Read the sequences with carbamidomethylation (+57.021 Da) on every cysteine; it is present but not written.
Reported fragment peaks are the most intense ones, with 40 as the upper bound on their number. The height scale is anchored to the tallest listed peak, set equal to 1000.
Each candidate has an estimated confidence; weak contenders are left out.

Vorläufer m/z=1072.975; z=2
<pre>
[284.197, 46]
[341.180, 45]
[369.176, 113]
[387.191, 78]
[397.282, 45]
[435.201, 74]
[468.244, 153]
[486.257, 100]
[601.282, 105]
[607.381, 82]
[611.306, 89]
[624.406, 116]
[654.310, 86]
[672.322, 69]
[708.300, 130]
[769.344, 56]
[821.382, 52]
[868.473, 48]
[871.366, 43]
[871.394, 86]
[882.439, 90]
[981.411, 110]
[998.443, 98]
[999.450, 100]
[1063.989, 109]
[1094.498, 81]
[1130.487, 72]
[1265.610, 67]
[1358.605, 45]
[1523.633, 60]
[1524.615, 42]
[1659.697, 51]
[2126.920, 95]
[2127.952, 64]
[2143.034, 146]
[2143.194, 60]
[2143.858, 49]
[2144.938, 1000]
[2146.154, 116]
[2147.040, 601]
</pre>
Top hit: EGTVVDADDLMQEMYETAK (99%)
Mods: none; Elemental formula: C89H141N21O36S2; Theoretical neutral mass: 2143.9290 Da; Share of listed intensity explained: 48%; Bonds covered: 9 of 18; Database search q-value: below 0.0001; From protein: Arginine--tRNA ligase (argS, A0A3M7L5K2); Taxon: Chryseobacterium nematophagum
Peak labels: 611.306 -> y5; 871.394 -> y7; 999.450 -> y8; 1130.487 -> y9; 1358.605 -> y11; 1659.697 -> y14; 387.191 -> b4; 486.257 -> b5; 601.282 -> b6; 672.322 -> b7; 871.366 -> y15-NH3++; 369.176 -> b4-H2O; 468.244 -> b5-H2O; 654.310 -> b7-H2O; 769.344 -> b8-H2O; 2144.938 -> precursor

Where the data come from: Material from Chryseobacterium nematophagum was analysed. Experimental condition: material: culture supernatant (secreted proteins); time: overnight culture; extract: TCA precipitation. The protein sample was treated with trypsin for digestion. The experiment used timsTOF HT as its mass spectrometer.